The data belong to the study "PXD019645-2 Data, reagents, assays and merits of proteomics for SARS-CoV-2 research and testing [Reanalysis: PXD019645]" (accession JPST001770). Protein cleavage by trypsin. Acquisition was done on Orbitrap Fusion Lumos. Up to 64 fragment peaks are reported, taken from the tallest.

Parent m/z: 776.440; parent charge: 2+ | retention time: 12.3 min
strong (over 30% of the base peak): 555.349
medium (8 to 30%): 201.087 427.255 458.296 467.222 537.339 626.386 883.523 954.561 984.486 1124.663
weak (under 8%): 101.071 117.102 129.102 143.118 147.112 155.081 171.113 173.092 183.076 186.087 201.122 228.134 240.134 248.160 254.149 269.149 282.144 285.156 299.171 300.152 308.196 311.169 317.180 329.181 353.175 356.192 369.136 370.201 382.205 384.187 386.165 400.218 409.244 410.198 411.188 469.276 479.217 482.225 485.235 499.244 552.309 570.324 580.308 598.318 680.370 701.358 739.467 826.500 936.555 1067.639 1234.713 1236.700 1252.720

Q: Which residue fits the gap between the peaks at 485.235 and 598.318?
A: The separation is 113.083, consistent with leucine or isoleucine (L/I) at residue mass 113.084.

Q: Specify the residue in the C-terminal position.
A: Lysine (K)

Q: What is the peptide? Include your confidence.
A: EAVQGIAGSLAPPLTK (prob. 99%)

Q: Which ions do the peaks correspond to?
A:
555.35	y5
954.56	y10
883.52	y9
201.09	b2
1124.66	y12
626.39	y6
467.22	b5-H2O
537.34	y5-H2O
458.30	y4
299.17	internal AVQ
282.14	b3-H2O
228.13	internal VQ
308.20	internal PPL
409.24	internal PPLT
485.24	b5
300.15	b3
173.09	a2
248.16	y2
826.50	y8
183.08	b2-H2O
186.09	internal QG
285.16	internal VQG
1067.64	y11
410.20	b4-H2O
101.07	immonium Q
1234.71	y13-H2O
739.47	y7
570.32	a6
580.31	b6-H2O
598.32	b6
143.12	internal AV-CO
1252.72	y13
329.18	internal IAGS
411.19	b4-NH3
171.11	internal AV
201.12	internal SL
356.19	internal AVQG
129.10	y1-H2O
147.11	y1
936.56	y10-H2O

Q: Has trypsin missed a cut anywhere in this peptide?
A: No missed cleavages.

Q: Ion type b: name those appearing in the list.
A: b2, b3, b5 and b6.

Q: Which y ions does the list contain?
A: y1, y2, y4, y5, y6, y7, y8, y9, y10, y11, y12 and y13.